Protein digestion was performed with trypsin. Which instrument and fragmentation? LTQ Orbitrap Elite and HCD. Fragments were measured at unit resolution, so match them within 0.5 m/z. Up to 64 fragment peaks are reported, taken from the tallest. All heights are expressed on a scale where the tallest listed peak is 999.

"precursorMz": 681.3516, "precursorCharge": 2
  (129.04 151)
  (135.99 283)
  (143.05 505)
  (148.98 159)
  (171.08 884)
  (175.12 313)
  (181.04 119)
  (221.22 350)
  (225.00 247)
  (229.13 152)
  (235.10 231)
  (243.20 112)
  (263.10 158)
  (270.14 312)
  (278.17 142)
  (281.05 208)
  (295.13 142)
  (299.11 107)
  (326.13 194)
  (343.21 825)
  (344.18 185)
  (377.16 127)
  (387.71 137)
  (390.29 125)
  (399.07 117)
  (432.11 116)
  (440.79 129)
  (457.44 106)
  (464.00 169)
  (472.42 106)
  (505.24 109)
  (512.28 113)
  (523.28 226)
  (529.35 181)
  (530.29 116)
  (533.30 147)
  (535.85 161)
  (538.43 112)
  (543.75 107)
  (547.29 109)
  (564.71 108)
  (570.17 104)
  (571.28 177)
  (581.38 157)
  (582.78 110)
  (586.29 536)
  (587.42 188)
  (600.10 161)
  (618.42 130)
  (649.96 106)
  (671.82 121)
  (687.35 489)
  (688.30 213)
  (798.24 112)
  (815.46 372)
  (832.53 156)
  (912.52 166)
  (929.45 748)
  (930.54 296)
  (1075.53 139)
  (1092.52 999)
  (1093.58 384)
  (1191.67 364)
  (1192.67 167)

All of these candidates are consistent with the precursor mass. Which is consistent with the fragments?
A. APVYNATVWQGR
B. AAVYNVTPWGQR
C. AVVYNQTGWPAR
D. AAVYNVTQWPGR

C, i.e. AVVYNQTGWPAR. Series b and y, matched ions: 2 for A, 3 for B, 12 for C and 3 for D.

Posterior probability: 99%
Fragment assignments:
- 135.99: imm. Y
- 143.05: a2
- 171.08: b2
- 175.12: y1
- 229.13: y2-17
- 270.14: b3
- 343.21: y3
- 512.28: y4-17
- 529.35: y4 or b5-18
- 547.29: b5
- 586.29: y5
- 587.42: y5 M+1
- 687.35: y6
- 688.30: y6 M+1
- 815.46: y7
- 929.45: y8
- 930.54: y8 M+1
- 1075.53: y9-17
- 1092.52: y9
- 1093.58: y9 M+1
- 1191.67: y10
- 1192.67: y10 M+1